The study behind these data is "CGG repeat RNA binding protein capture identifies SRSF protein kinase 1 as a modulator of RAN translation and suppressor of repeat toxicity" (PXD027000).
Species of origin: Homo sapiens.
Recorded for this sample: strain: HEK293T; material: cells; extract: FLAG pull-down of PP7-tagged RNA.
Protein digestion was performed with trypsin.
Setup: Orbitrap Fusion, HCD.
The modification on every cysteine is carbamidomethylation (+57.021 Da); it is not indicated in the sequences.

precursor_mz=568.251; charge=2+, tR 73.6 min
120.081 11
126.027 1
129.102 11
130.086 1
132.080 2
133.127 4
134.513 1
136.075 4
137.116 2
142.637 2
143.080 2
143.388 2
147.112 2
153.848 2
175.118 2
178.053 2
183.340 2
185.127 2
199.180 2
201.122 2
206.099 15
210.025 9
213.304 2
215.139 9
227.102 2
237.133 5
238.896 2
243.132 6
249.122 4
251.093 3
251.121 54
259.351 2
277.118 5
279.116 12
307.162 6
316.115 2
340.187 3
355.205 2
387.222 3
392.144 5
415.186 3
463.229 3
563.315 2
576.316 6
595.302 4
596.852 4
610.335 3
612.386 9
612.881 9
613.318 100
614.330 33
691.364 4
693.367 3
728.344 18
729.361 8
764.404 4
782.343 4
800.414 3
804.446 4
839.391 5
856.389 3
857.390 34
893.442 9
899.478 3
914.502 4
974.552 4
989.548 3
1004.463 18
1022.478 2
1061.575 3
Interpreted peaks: 185.127: y1 +R(+10); 387.222: y3 +TT; 613.318: y5 +PE; 307.162: y5++; 728.344: y6 +D; 857.390: y7 +E; 1004.463: y8 +F; 279.116: b2 +MF; 595.302: y5-H2O; 251.121: a2; 227.102: internal-PE; 249.122: internal-FE-CO; 277.118: internal-FE; 392.144: internal-FED; 120.081: immonium F
ID: MFEDPETTR(+10) [confident]
Calculated monoisotopic mass: 1134.4891 Da
Bond coverage: 6 of 8
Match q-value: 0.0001
Source protein: Eukaryotic translation initiation factor 3 subunit E (EIF3E, P60228)
Location: 94-102
Protein's organism: Homo sapiens